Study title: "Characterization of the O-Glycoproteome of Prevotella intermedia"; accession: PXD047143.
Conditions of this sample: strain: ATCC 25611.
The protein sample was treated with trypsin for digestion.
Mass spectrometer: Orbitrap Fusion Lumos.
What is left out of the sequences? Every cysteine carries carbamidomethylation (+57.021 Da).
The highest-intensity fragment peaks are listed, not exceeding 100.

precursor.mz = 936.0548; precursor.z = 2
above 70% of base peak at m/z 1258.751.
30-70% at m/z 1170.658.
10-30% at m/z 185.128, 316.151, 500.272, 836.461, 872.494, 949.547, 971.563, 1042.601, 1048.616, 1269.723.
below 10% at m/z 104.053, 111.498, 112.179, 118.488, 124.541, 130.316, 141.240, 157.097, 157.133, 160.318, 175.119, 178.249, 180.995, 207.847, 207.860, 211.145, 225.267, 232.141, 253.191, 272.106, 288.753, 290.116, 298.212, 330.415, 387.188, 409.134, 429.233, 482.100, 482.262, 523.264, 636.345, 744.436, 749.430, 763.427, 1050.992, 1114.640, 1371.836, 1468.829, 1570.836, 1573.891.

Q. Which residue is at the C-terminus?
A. R = arginine.

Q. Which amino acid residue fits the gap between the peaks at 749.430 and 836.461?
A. Measured gap 87.031 versus residue mass 87.032: a match to serine (S).

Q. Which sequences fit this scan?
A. ALLSDLPIVLSIIQYGR (almost certain, 99%)

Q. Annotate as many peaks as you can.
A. a2 at 157.133, y1 at 175.119, b2 at 185.128, internal LP at 211.145, y2 at 232.141, b3 at 298.212, internal LSD at 316.151, internal LLSD at 429.233, b5-H2O at 482.262, b5 at 500.272, y4 at 523.264, y5 at 636.345, y6 at 749.430, y7 at 836.461, y8 at 949.547, y9 at 1048.616, y11 at 1258.751, y12 at 1371.836, y14 at 1573.891
Looks chimeric with: GTMIGAAVGAAVGAGTGALIGR/2 at m/z 936.01, with b3 at 290.116, y8 at 744.436, y10 at 872.494, y11 at 971.563, y12 at 1042.601, y14 at 1170.658, y15 at 1269.723, y18 at 1468.829